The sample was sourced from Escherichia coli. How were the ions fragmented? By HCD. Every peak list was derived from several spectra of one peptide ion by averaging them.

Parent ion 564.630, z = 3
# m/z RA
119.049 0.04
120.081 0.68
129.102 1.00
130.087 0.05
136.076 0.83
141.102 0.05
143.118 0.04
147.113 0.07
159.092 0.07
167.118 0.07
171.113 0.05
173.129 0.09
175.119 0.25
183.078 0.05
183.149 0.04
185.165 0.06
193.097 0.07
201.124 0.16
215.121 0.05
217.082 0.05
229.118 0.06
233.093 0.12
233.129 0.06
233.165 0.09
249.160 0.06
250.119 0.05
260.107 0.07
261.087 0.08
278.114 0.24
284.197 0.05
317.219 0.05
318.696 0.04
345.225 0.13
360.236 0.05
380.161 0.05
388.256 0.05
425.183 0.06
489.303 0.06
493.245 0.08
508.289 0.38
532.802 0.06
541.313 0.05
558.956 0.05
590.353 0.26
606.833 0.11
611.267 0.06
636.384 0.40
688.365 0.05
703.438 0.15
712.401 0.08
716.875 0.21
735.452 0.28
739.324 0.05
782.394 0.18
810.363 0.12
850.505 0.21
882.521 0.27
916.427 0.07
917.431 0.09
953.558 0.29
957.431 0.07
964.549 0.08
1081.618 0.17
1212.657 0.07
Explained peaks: 175.119 (y1), 345.225 (y3), 508.289 (y4), 636.384 (y5), 318.696 (y5++), 735.452 (y6), 882.521 (y7), 953.558 (y8), 1081.618 (y9), 541.313 (y9++), 1212.657 (y10), 606.833 (y10++), 688.365 (y11++), 716.875 (y12++), 782.394 (y13++), 611.267 (b5), 739.324 (b6), 810.363 (b7), 957.431 (b8), 532.802 (y9-NH3++), 558.956 (precursor-NH3+++), 143.118 (GL-CO internal), 171.113 (GL internal), 260.107 (MQ internal), 120.081 (F immonium), 136.076 (Y immonium)
Rank 1: KMGYMQAFVKYGLR
Reliability: 0.99
Explained intensity: 55% | Protein: UTP--glucose-1-phosphate uridylyltransferase (galF, P0AAB6) | Position in protein: 266-279 | Taxon: Escherichia coli | Order not shown by the fragments: G12-L13